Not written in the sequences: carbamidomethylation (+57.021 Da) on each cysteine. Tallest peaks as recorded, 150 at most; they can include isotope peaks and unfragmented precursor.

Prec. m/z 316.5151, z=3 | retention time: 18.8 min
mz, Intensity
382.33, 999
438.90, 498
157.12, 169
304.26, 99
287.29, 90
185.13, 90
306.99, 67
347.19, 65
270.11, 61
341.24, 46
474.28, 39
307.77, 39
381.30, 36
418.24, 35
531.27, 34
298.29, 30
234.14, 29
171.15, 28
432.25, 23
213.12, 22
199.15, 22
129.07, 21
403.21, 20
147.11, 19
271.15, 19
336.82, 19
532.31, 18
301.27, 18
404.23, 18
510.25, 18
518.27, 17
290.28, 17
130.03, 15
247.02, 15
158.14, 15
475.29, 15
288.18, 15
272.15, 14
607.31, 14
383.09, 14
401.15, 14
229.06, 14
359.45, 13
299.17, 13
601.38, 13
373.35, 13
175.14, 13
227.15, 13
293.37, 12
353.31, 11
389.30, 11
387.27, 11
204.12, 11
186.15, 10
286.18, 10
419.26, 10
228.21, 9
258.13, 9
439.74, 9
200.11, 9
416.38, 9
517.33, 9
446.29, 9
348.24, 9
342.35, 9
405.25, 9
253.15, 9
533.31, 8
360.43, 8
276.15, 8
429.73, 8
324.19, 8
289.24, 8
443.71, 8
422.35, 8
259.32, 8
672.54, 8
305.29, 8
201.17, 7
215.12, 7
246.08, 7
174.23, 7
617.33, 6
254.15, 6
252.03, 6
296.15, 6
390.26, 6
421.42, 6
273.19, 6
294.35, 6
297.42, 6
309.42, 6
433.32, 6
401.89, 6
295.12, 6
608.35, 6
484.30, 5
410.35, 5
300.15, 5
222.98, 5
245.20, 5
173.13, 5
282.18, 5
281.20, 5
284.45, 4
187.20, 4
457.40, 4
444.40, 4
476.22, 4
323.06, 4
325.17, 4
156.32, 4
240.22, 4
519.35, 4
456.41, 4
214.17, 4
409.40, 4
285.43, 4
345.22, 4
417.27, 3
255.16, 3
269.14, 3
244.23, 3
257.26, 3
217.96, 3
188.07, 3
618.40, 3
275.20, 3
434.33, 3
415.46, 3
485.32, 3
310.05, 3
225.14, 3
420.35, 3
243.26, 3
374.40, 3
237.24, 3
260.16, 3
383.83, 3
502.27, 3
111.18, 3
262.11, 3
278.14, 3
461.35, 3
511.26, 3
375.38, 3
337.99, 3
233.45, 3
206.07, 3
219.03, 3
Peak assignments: [(347.19, "y3"), (304.26, "y5^2+"), (382.33, "y6^2+"), (438.90, "y7^2+"), (185.13, "b2"), (341.24, "b3"), (171.15, "b3^2+"), (129.07, "y1-18"), (157.12, "a2"), (287.29, "y7-17^3+ or y7-18^3+")]
Best hit: ALRPYAEK
Certainty: firm
Mods: none | Calculated monoisotopic mass: 946.5236 Da | Error: -0.2 ppm | Intensity explained: 60% | Backbone bonds with an ion: 4 of 7 | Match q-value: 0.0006 | Observed mass: 946.523 Da | Order not shown by the fragments: P4-Y5, A6-K8

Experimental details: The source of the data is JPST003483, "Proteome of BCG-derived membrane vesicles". Source organism: Mycobacterium tuberculosis variant bovis BCG. The sample: strain: BCG; material: membrane vesicles; extract: SDS-PAGE in-gel tryptic digest. Digestion was done with trypsin. Instrument: LTQ Orbitrap Velos Pro. Fragments were measured at unit resolution, so match them within 0.5 m/z.